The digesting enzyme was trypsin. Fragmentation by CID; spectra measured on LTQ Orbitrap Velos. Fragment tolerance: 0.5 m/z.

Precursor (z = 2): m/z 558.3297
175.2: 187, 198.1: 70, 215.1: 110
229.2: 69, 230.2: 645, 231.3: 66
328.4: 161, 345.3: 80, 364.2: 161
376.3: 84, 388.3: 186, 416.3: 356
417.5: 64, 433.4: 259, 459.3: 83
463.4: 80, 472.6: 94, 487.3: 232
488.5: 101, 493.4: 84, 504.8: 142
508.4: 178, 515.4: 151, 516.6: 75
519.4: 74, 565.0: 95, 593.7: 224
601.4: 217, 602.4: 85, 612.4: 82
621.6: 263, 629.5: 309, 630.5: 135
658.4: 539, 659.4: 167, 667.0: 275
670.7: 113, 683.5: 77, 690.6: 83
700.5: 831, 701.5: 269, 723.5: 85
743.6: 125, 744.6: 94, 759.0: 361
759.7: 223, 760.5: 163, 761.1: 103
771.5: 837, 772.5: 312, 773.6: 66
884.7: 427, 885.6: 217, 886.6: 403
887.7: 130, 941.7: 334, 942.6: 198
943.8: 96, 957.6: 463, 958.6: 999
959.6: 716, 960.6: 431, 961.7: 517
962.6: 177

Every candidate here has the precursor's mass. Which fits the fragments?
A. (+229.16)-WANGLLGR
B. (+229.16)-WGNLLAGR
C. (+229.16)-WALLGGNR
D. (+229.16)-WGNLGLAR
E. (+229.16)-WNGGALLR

A, which is (+229.16)-WANGLLGR. Counting the matched b and y ions gives 13 for A, 5 for B, 7 for C, 4 for D and 5 for E.

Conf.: very strong
Marked peaks: [(771.5, "b5"), (700.5, "y7"), (658.4, "b4"), (884.7, "b6"), (416.3, "b1"), (941.7, "b7"), (772.5, "b5 isotope"), (629.5, "y6"), (701.5, "y7 isotope"), (487.3, "b2"), (885.6, "b6 isotope"), (601.4, "b3"), (942.6, "b7 isotope"), (175.2, "y1"), (388.3, "a1"), (659.4, "b4 isotope"), (515.4, "y5"), (630.5, "y6 isotope"), (743.6, "a5"), (488.5, "b2 isotope"), (602.4, "b3 isotope"), (459.3, "a2"), (612.4, "y6-NH3"), (345.3, "y3"), (683.5, "y7-NH3")]